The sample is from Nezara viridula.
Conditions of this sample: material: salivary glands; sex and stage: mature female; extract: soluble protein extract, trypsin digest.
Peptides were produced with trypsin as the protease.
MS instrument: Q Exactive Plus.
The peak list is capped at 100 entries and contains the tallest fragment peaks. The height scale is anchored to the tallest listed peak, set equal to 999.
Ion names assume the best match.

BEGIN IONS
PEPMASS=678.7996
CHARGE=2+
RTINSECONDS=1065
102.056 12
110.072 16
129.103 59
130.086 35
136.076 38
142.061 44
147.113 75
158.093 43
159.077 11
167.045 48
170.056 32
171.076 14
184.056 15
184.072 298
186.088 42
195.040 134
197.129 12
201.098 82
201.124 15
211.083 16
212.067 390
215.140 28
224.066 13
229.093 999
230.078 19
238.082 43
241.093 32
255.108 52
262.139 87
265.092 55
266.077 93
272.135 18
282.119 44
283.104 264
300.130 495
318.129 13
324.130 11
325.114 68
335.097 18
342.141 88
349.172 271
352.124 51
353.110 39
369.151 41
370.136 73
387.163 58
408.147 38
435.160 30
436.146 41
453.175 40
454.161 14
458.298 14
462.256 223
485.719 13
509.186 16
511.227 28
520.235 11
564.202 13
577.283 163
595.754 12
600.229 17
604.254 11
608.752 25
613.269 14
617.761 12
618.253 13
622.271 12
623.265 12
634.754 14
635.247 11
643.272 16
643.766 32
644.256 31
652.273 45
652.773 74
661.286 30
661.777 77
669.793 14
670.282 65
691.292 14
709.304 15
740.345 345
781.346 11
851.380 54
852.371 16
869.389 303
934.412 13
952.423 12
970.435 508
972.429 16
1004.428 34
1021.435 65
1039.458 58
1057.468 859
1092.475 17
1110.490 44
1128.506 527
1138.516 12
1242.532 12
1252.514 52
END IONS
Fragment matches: 147.113 y1+; 262.139 y2+; 349.172 y3+; 462.256 y4+; 577.283 y5+; 740.345 y6+; 869.389 y7+; 970.435 y8+; 485.719 y8++; 1057.468 y9+; 1128.506 y10+; 229.093 b2+; 300.130 b3+; 387.163 b4+; 129.103 y1-H2O+; 130.086 y1-NH3+; 851.380 y7-H2O+; 952.423 y8-H2O+; 1039.458 y9-H2O+; 520.235 y9-H2O++; 1110.490 y10-H2O+; 613.269 y11-NH3++; 211.083 b2-H2O+; 212.067 b2-NH3+; 282.119 b3-H2O+; 283.104 b3-NH3+; 369.151 b4-H2O+; 370.136 b4-NH3+; 600.229 b6-NH3+; 201.098 a2+; 272.135 a3+; 669.793 precursor-H2O++; 670.282 precursor-NH3++; 158.093 internal-NA-CO; 159.077 internal-AS; 186.088 internal-NA; 201.124 internal-LS; 318.129 internal-STE; 509.186 internal-TEYD; 102.056 immonium E; 136.076 immonium Y
Proposed peptide: NNASTEYDLSDK (prob. 0.99)
Share of listed intensity explained: 75%
Cleavages seen: 10 of 11
Protein's organism: Nezara viridula
Order not fixed by the main ion series: none